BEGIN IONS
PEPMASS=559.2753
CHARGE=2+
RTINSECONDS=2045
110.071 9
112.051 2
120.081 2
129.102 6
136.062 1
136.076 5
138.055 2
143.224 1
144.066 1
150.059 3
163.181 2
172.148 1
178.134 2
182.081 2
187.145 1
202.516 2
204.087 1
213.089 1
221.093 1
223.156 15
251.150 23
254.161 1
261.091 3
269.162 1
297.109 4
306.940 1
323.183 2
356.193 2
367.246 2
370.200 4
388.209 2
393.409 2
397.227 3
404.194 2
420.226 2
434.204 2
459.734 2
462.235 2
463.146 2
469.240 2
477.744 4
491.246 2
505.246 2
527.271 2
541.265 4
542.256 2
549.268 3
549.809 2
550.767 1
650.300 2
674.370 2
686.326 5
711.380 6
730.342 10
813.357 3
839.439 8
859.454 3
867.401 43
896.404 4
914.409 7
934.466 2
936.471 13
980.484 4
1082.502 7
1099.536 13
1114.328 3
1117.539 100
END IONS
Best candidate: HLHGKTFDY [99%]
Mods: none
Elemental formula: C52H72N14O14
Precursor mass error: +0.7 ppm
Share of listed intensity explained: 64%
Bond coverage: 6 of 8
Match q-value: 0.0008
Interpreted peaks:
110.071  H immonium
120.081  F immonium
136.076  Y immonium
182.081  y1
223.156  a2
251.150  b2
297.109  y2
323.183  int. HGK
370.200  b3-H2O
388.209  b3
434.204  y7^2
459.734  b8-H2O^2
550.767  precursor-NH3^2
674.370  b6
730.342  y6
867.401  y7
936.471  b8
980.484  y8
1117.539  precursor

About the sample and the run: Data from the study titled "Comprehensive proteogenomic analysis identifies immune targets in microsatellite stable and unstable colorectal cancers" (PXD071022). The biological material was derived from Homo sapiens. Sample conditions: material: primary tumor tissue (colon); clinical group: mucinous adenocarcinoma; extract: HLA class I peptides (W6/32 immunoprecipitation). Prep note: protease digestion skipped. The data come from Orbitrap Ascend.